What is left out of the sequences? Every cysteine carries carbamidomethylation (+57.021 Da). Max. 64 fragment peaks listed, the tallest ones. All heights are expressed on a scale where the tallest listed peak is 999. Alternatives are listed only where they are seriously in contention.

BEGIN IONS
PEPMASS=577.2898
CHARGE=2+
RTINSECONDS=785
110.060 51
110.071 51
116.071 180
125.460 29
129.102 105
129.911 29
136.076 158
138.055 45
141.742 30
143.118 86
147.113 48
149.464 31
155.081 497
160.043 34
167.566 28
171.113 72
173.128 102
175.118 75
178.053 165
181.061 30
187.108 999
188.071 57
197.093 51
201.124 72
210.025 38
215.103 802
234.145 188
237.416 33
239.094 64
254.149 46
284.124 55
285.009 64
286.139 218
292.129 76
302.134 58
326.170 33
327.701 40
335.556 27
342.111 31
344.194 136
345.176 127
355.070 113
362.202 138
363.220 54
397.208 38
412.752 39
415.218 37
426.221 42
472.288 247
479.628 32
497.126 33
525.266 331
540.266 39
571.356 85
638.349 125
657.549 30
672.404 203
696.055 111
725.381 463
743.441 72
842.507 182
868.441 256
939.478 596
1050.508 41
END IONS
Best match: AE(me)AE(me)SLYQSK
Est. probability: 80%
Runners-up: something else (confidence 20%)
Precursor neutral mass: 1152.565 Da
Explained peaks:
ion	m/z
a2	187.11
b2	215.10
y8	939.48
y6	725.38
y4	525.27
y7	868.44
b3	286.14
y2	234.15
immonium Y	136.08
y3	362.20
y3-H2O	344.19
y3-NH3	345.18
y5	638.35
y1-H2O	129.10
internal SL-CO	173.13
internal YQ	292.13
internal SL	201.12
internal AE(me)S	302.13
internal AE(me)S-H2O	284.12
b2-H2O	197.09
y1	147.11
internal AE(me)SL	415.22

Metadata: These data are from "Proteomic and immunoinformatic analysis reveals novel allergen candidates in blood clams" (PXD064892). Enzyme used for proteolysis: trypsin. These spectra were measured on Orbitrap Exploris 240.